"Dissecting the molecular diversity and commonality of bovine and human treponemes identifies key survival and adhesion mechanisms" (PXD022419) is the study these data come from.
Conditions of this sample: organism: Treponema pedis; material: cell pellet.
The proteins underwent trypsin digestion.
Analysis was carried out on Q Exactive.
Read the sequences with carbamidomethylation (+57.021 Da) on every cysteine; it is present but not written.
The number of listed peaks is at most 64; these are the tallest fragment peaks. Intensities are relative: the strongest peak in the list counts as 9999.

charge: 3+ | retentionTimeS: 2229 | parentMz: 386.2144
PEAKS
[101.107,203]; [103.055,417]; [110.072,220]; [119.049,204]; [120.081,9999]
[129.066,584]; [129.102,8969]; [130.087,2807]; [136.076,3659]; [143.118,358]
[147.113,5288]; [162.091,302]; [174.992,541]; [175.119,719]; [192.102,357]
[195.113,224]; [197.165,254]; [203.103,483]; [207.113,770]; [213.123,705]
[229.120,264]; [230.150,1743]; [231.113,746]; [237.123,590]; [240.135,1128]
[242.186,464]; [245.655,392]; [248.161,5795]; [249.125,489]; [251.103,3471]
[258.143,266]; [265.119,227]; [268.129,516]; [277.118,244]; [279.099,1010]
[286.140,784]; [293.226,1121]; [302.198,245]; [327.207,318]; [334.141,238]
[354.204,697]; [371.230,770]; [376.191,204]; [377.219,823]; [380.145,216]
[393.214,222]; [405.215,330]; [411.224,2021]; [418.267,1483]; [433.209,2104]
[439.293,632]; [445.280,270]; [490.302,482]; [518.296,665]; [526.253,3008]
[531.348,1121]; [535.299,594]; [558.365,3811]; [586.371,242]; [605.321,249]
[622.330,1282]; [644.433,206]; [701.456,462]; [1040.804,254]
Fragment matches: [(147.113, "y1 +K"), (248.161, "y2 +T"), (411.224, "y3 +Y"), (526.253, "y4 +D"), (242.186, "b2 +LK"), (371.230, "b3 +E"), (518.296, "b4 +F"), (129.102, "y1-18"), (130.087, "y1-17"), (230.150, "y2-18"), (393.214, "y3-18"), (354.204, "b3-17"), (490.302, "a4"), (229.120, "LD internal"), (237.123, "YT-28 internal"), (240.135, "KE-18 internal"), (249.125, "EF-28 internal"), (251.103, "DY-28 internal"), (258.143, "KE internal"), (265.119, "YT internal"), (277.118, "EF internal"), (279.099, "DY internal"), (380.145, "DYT internal"), (405.215, "KEF internal"), (101.107, "K immonium"), (120.081, "F immonium"), (136.076, "Y immonium")]
Candidates:
1) LKEFLDYTK: 0.99
Modifications: none; Chemical formula: C55H85N11O16; Monoisotopic mass: 1155.6176 Da; Mass error: +3.3 ppm; Matched intensity: 69%; Bonds covered: 7 of 8; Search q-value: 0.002; Order not fixed by the main ion series: L1-K2
Further peaks fit a co-eluting peptide: AGLIGLTK (2+), giving b2 129.066, y4 418.267, y5 531.348, y6 644.433, y7 701.456